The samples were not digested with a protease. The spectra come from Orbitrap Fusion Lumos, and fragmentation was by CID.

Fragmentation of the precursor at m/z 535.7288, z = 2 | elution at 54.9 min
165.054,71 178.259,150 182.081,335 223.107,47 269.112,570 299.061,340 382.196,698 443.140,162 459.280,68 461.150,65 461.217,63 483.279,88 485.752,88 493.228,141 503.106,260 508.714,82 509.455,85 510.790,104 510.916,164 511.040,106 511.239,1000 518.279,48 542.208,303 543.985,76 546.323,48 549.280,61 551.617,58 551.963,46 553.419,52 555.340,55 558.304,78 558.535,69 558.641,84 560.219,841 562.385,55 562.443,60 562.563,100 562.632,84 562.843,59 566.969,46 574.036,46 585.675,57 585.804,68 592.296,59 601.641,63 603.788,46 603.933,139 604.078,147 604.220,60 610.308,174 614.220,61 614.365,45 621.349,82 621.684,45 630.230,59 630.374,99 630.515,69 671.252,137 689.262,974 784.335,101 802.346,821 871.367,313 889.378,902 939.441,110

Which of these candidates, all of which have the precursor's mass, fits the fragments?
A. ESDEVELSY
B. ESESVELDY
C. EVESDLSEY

ESDEVELSY, listed as A.

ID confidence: confident, 99%
Annotation: 511.239 y4, 689.262 b6, 889.378 b8, 560.219 b5, 802.346 b7, 382.196 y3, 269.112 y2, 182.081 y1, 871.367 b8-H2O, 542.208 b5-H2O, 610.308 y5, 443.140 b4-H2O, 493.228 y4-H2O, 671.252 b6-H2O, 784.335 b7-H2O, 461.150 b4, 592.296 y5-H2O